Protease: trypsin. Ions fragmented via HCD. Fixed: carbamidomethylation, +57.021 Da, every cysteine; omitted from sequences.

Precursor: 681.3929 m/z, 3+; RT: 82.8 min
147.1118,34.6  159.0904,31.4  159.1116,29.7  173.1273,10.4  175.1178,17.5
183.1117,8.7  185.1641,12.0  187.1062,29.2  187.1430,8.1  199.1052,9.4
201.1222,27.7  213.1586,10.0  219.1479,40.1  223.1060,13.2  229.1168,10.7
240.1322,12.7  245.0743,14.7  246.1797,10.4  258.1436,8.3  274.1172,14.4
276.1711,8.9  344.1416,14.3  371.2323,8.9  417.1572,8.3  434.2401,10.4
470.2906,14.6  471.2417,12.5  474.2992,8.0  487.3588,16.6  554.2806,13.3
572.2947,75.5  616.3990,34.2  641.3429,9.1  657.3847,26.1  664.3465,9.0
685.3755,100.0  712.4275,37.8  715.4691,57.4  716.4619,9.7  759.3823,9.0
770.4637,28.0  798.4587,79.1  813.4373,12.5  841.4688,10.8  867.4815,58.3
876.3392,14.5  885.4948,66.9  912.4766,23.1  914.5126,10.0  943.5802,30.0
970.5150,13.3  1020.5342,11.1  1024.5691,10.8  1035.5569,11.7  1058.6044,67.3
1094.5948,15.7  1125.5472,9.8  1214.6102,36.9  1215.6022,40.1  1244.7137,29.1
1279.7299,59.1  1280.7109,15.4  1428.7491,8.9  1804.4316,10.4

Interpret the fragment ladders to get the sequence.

The precursor sits at m/z 681.3929 with charge 3+, so the neutral mass is 2041.157 Da.

The y-ion series, read from the C-terminus, with a start of 19.018 (water plus a proton):
y1 147.1118: +128.0940 = K
y2 246.1797: +99.0679 = V
y4 487.3588: +241.1791 = maybe K + L/I; order not shown
y5 616.3990: +129.0402 = E
y6 715.4691: +99.0701 = V
y8 943.5802: +228.1111 = maybe D + L/I, or E + V, or M + P; order not shown
y9 1058.6044: +115.0242 = D
y11 1244.7137: +186.1093 = maybe S + V; order not shown
Last y ion to whole peptide (MH+): 797.45 = unidentified residues

b series read N-terminus first; origin at a proton (1.007):
b(n) 471.2417: +470.2344 = unidentified residues
b(n) 572.2947: +101.0530 = T
b(n) 685.3755: +113.0808 = L/I
b(n) 798.4587: +113.0832 = L/I
b(n) 885.4948: +87.0361 = S
b(n) 1214.6102: +329.1154 = unidentified residues

From b 885.4948, y 1058.6044 and the neutral mass: 99.07 = V
From b 1214.6102, y 943.5802 and the neutral mass: 115.02 = D
From b 1214.6102, y 715.4691 and the neutral mass: 113.09 = L/I

Sequence with mass gaps: <470.2344>TLLSVDDLVE<241.1791>VK. L = Leu or Ile.

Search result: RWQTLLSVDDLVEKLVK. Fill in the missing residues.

RWQ weighs 470.239, for the gap of 470.2344.
KL weighs 241.179, for the gap of 241.1791.
Peptide mass: 2041.157 Da (calculated).

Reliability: high, 99%
Ion assignments: 147.1118: y1 | 246.1797: y2 | 487.3588: y4 | 616.3990: y5 | 715.4691: y6 | 943.5802: y8 | 1058.6044: y9 | 1244.7137: y11 | 471.2417: b3 | 572.2947: b4 | 685.3755: b5 | 798.4587: b6 | 885.4948: b7 | 1214.6102: b10 | 664.3465: b11²⁺ | 554.2806: b4-H2O | 867.4815: b7-H2O | 434.2401: b7-H2O²⁺ | 657.3847: a5 | 770.4637: a6 | 159.1116: int(SV-CO) | 173.1273: int(LS-CO) | 183.1117: int(LS-H2O) | 185.1641: int(LV-CO) | 187.1062: int(SV) | 201.1222: int(LS) | 213.1586: int(LV) | 229.1168: int(DL) | 240.1322: int(EK-H2O) | 258.1436: int(EK) | 344.1416: int(DDL) | 417.1572: int(SVDD) | 159.0904: imm. W